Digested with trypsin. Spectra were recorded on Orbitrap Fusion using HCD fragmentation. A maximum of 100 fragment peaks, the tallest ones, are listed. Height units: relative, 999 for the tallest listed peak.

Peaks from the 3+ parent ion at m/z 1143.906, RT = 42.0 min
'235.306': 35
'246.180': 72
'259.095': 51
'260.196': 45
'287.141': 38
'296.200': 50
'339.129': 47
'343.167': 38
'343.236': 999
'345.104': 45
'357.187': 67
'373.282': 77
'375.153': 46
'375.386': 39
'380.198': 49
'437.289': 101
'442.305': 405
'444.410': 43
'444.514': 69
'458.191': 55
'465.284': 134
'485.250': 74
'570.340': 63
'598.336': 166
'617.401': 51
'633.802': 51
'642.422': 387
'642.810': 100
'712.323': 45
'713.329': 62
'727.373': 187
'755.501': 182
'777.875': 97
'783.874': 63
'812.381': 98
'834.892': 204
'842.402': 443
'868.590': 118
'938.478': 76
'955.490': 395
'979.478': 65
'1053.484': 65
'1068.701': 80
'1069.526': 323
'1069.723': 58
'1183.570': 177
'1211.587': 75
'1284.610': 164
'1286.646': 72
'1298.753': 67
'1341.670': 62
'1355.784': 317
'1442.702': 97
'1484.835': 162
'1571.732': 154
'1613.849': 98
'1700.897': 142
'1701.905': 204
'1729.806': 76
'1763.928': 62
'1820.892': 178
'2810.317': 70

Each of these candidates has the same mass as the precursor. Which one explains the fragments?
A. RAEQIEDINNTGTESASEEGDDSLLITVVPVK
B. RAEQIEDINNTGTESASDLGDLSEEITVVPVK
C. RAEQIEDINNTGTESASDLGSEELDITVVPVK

The peptide is RAEQIEDINNTGTESASEEGDDSLLITVVPVK (A). A count of matched b and y ions gives 25 for A, 20 for B and 20 for C.

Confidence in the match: firm, 99%
Peak annotations: 343.236 -> y3+; 842.402 -> b7+; 442.305 -> y4+; 955.490 -> b8+; 642.422 -> y6+; 1069.526 -> b9+; 1355.784 -> y13+; 1701.905 -> y16+ 13C; 727.373 -> b6+; 755.501 -> y7+; 1183.570 -> b10+; 598.336 -> b5+; 1284.610 -> b11+; 1484.835 -> y14+; 1571.732 -> b14+; 1700.897 -> y16+; 868.590 -> y8+; 642.810 -> b11++; 1613.849 -> y15+; 1442.702 -> b13+; 1068.701 -> y10+; 1729.806 -> b16+; 485.250 -> b4+; 246.180 -> y2+; 357.187 -> b3+; 1298.753 -> y12+; 570.340 -> a5+; 713.329 -> b13-NH3++; 259.095 -> internal-EE; 633.802 -> b11-H2O++; 296.200 -> internal-VVP; 375.153 -> internal-GTES